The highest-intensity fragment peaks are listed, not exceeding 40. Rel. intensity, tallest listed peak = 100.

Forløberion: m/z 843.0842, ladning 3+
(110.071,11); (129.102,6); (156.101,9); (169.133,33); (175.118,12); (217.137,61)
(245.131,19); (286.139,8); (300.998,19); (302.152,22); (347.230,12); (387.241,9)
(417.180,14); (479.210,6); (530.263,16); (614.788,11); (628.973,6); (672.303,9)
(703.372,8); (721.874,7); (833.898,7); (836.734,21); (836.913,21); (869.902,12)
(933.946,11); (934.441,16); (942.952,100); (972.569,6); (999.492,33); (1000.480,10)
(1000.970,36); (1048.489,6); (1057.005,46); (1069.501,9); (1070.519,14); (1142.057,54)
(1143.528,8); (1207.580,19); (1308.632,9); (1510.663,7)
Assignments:
y2 +K(+72.02)K	347.230
y5 +NQN	703.372
y8 +GYF	1070.519
y9 +H	1207.580
y10 +T	1308.632
y14^2	836.913
y16^2 +PD	942.952
y17^2 +L	999.492
y18^2 +D	1057.005
y20^2 +GL	1142.057
b2 +IM	245.131
b3 +G	302.152
b5 +LD	530.263
y1-H2O	129.102
y16-H2O^2	933.946
y16-NH3^2	934.441
y18-NH3^2	1048.489
a2	217.137
int GLD	286.139
int MGLD	417.180
immonium H	110.071
Proposed peptide: IMGLDLPDGGHLTHGYFNQNK(+72.02)K (0.85); alternatively other (0.15)
Molecular formula: C112H171N31O34S | Intensity explained: 68% | Bonds covered: 11 of 21 | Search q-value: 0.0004

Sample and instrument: Material from Frankliniella sp. BIOUG14947-G11 was analysed. Survey of lysine lactylation across the proteome of the western flower thrips, a vector of plant viruses. Whole thrips proteins were digested and lactylated peptides were enriched with an anti-lactyllysine antibody; there are no experimental groups. Sample details: material: whole insect; extract: anti-lactyllysine immunoaffinity enrichment. The enzyme used for digestion was trypsin. Spectra were acquired by HCD fragmentation; the instrument was Q Exactive HF.